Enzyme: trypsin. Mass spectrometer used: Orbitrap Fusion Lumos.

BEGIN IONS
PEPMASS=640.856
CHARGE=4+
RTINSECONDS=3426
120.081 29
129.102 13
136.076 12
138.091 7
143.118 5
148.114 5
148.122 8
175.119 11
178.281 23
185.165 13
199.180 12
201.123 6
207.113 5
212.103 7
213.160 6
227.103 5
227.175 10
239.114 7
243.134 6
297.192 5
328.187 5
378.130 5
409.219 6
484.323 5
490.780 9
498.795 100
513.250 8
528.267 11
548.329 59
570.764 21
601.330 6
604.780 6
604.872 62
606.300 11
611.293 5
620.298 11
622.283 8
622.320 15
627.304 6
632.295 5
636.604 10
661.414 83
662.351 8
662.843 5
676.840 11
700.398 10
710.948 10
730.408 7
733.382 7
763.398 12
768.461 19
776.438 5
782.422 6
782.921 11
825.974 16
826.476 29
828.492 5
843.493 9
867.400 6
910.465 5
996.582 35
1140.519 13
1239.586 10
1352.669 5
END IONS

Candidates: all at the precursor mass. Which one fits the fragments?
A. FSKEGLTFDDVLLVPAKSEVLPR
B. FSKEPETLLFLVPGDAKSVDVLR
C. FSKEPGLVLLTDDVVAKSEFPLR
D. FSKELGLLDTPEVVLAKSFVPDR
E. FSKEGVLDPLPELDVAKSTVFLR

Option A: FSKEGLTFDDVLLVPAKSEVLPR. Matched b and y ion counts: 24 for A, 1 for B, 2 for C, 3 for D and 1 for E.

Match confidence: 99%
Ions assigned:
175.119	y1
484.323	y4
700.398	y6
828.492	y7
996.582	y9
498.795	y9 2+
548.329	y10 2+
604.872	y11 2+
661.414	y12 2+
710.948	y13 2+
768.461	y14 2+
825.974	y15 2+
662.351	b6
763.398	b7
910.465	b8
513.250	b9 2+
1140.519	b10
570.764	b10 2+
1239.586	b11
620.298	b11 2+
1352.669	b12
676.840	b12 2+
733.382	b13 2+
782.921	b14 2+
611.293	b11-H2O 2+
207.113	a2
636.604	precursor-NH3 4+
185.165	int. VL-CO
199.180	int. LL-CO
213.160	int. VL
227.175	int. LL
297.192	int. PAK
328.187	int. DVL
378.130	int. FDD
120.081	immonium F
826.476	y15 2+ iso1